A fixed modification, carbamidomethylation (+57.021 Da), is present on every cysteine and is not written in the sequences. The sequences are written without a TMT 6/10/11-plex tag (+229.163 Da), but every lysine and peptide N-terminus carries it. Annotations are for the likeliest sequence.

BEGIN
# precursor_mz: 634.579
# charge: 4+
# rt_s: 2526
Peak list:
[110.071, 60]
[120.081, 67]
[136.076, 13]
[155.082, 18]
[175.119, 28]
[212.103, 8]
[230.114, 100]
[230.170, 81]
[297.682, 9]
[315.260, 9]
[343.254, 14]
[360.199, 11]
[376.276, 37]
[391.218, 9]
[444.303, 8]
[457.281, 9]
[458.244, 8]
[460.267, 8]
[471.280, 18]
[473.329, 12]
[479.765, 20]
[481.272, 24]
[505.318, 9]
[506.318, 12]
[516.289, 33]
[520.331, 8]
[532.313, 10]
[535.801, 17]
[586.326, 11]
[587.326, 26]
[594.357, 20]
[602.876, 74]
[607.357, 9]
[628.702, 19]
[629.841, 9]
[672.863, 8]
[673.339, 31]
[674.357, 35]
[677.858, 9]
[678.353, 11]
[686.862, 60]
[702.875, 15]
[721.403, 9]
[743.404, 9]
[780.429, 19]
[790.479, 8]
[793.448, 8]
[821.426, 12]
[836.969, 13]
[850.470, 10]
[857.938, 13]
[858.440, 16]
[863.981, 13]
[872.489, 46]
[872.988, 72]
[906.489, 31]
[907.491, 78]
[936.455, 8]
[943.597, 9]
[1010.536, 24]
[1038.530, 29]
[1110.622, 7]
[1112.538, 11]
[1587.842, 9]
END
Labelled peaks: y1+ +R = 175.119; y3+ +AN = 360.199; y5+ +GV = 516.289; y6+ +A = 587.326; y7+ +S = 674.357; y8+ +F = 821.426; y9+ +D = 936.455; b6++ = 471.280; b7++ +E = 535.801; b8++ +T = 586.326; b8+++ = 391.218; b9++ +S = 629.841; b10++ +N = 686.862; b10+++ = 458.244; b11++ +I = 743.404; b13++ +ND = 857.938; b10-H2O++ = 677.858; b10-NH3++ = 678.353; imm(H) = 110.071; imm(F) = 120.081; whole tag = 230.170; b13++ M+1 = 858.440
Interpretation: RLTGFHETSNINDFSAGVANR
Assignment confidence: very strong
Could also be: none found
Modifications: only the fixed ones; Chemical formula: C106[13C]4H172N33[15N]O35; Calculated monoisotopic mass: 2534.2829 Da; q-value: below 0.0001; Source protein: Glutamine synthetase (Glul, P15105); Stretches of unproven order: R1-H6, G17-V18, A19-N20

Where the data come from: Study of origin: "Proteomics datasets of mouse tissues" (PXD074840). Organism of origin: Mus musculus. The sample: strain: C57BL/6N; sex: male and female mixed in TMT set. The digest was prepared with trypsin. Measured on Orbitrap Exploris 240 (HCD).